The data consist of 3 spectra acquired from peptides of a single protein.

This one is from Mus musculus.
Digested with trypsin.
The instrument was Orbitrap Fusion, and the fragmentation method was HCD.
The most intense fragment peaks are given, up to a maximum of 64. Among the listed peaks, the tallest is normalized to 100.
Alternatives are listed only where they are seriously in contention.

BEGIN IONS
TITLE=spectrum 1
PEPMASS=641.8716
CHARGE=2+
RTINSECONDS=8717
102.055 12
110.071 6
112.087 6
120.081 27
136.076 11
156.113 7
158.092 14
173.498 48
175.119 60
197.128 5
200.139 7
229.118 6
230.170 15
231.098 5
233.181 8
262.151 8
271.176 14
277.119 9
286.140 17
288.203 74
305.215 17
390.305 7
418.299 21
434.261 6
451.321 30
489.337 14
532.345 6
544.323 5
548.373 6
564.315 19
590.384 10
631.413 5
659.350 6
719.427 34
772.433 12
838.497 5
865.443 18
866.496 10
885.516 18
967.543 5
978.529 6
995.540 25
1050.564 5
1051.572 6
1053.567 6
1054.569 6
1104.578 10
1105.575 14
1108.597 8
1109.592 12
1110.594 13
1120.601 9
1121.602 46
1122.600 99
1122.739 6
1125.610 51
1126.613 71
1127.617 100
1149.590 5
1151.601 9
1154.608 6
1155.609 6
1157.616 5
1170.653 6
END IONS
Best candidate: (tmtpro)-LATEFELR, firm
Assigned peaks: Imm-E 102.06 | Imm-R-NH3 112.09 | Imm-F 120.08 | y1-NH3 158.09 | y1 175.12 | y2-NH3 271.18 | y2 288.20 | cleaved tag 305.22 | a1 390.31 | b1 418.30 | b2 489.34 | y4 564.32 | b3 590.38 | b4 719.43 | a5 838.50 | y7 865.44 | b5 866.50 | a6 967.54 | b6 995.54

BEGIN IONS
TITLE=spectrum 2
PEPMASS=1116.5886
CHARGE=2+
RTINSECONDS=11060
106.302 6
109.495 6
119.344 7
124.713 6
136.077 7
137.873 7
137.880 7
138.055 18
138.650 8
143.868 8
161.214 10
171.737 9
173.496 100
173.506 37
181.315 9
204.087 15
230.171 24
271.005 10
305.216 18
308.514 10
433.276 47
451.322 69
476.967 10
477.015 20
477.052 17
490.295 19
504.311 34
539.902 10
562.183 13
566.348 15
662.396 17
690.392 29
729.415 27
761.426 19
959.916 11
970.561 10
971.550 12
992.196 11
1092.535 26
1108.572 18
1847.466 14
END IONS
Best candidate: (tmtpro)-QAWATDDVAQIYDK(tmtpro), firm
Assigned peaks: Imm-Y 136.08 | cleaved tag 305.22 | b1 433.28 | y1 451.32 | b2 504.31 | y2 566.35 | a3 662.40 | b3 690.39 | y3 729.42 | b4 761.43 | y5 970.56 | b7 1092.54

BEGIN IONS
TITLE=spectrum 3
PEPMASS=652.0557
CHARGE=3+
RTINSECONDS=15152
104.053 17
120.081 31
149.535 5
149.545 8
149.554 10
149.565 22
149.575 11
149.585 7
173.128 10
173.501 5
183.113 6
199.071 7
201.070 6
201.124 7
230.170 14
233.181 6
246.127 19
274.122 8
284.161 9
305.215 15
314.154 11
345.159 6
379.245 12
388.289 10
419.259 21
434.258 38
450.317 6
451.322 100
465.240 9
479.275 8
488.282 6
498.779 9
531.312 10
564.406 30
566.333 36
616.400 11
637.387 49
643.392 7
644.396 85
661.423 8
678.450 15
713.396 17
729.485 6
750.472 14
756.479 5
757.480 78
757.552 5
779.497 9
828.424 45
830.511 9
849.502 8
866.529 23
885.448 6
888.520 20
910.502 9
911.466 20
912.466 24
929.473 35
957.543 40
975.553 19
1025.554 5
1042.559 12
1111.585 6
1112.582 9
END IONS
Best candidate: (tmtpro)-EPLLMSISTNLK(tmtpro), firm
Assigned peaks: Imm-M 104.05 | SI-CO internal 173.13 | SI-H2O internal 183.11 | SI internal 201.12 | cleaved tag 305.22 | b1 434.26 | y1 451.32 | b2 531.31 | y2 564.41 | a3 616.40 | b3 644.40 | y3-NH3 661.42 | y3 678.45 | a4 729.49 | b4 757.48 | y4 779.50 | y5-NH3 849.50 | y5 866.53 | b5 888.52 | b6-H2O 957.54 | b6 975.55

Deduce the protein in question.
CCR4-NOT transcription complex subunit 1 (Cnot1, Q6ZQ08).